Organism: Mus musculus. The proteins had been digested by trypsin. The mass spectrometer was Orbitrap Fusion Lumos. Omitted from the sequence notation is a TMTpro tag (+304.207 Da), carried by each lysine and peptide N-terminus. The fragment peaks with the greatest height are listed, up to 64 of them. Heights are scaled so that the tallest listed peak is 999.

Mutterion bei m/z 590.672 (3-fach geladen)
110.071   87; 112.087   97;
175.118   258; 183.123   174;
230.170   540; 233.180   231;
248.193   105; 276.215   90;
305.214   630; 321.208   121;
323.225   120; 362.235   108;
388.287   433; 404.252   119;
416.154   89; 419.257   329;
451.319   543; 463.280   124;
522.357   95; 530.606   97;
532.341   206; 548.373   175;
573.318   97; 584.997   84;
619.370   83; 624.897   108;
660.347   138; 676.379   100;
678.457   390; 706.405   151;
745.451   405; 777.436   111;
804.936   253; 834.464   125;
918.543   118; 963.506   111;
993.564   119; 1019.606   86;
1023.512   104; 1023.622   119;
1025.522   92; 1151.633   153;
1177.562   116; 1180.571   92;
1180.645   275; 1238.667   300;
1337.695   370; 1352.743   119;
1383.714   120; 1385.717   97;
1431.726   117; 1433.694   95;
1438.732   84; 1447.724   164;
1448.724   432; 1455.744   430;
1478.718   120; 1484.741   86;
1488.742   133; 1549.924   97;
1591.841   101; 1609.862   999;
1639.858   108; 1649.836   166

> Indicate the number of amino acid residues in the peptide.
Residues: 11.

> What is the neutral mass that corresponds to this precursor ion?
1768.994 Da, obtained as 3 × (m/z − 1.00728).

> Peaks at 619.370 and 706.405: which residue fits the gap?
The match is serine (S): gap 87.035, residue mass 87.032.

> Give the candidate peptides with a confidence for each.
1. NLSSAGEEARK	99%

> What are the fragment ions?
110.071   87 unassigned; 112.087   97 imm. R-NH3;
175.118   258 unassigned; 183.123   174 unassigned;
230.170   540 unassigned; 233.180   231 unassigned;
248.193   105 unassigned; 276.215   90 unassigned;
305.214   630 tag ion; 321.208   121 unassigned;
323.225   120 unassigned; 362.235   108 unassigned;
388.287   433 unassigned; 404.252   119 y4++;
416.154   89 unassigned; 419.257   329 b1+;
451.319   543 y1+; 463.280   124 unassigned;
522.357   95 unassigned; 530.606   97 unassigned;
532.341   206 b2+; 548.373   175 unassigned;
573.318   97 unassigned; 584.997   84 parent-NH3+++;
619.370   83 b3+; 624.897   108 unassigned;
660.347   138 b10++; 676.379   100 y10++;
678.457   390 y3+; 706.405   151 b4+;
745.451   405 unassigned; 777.436   111 b5+;
804.936   253 unassigned; 834.464   125 b6+;
918.543   118 unassigned; 963.506   111 b7+;
993.564   119 y6+; 1019.606   86 unassigned;
1023.512   104 unassigned; 1023.622   119 unassigned;
1025.522   92 unassigned; 1151.633   153 y8+;
1177.562   116 unassigned; 1180.571   92 unassigned;
1180.645   275 unassigned; 1238.667   300 y9+;
1337.695   370 unassigned; 1352.743   119 unassigned;
1383.714   120 unassigned; 1385.717   97 unassigned;
1431.726   117 unassigned; 1433.694   95 unassigned;
1438.732   84 unassigned; 1447.724   164 unassigned;
1448.724   432 unassigned; 1455.744   430 unassigned;
1478.718   120 unassigned; 1484.741   86 unassigned;
1488.742   133 unassigned; 1549.924   97 unassigned;
1591.841   101 unassigned; 1609.862   999 unassigned;
1639.858   108 unassigned; 1649.836   166 unassigned